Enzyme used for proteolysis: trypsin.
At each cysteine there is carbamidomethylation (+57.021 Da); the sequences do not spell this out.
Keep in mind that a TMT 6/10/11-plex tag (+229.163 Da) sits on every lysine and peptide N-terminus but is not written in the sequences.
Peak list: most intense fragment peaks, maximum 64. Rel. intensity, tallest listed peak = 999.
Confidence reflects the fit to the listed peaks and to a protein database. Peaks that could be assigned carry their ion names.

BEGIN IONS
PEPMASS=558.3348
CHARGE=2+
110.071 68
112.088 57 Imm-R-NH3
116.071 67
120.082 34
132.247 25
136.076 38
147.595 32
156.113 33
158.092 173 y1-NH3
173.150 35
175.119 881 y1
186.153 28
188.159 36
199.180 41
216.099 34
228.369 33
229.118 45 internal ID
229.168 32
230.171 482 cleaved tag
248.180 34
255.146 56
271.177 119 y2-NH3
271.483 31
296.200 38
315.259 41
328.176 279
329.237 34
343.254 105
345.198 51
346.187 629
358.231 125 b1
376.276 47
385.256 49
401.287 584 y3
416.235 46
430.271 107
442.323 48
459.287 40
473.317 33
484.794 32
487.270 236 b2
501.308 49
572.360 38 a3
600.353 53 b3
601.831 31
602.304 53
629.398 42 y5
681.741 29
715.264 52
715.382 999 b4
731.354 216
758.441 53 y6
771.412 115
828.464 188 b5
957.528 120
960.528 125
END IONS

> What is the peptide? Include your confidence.
QEIDILR
Confidence: very likely
Next best: none

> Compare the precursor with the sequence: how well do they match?
The theoretical value, m/z 558.3347, yields a relative error of +0.1 ppm.

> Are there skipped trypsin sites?
Count: 0.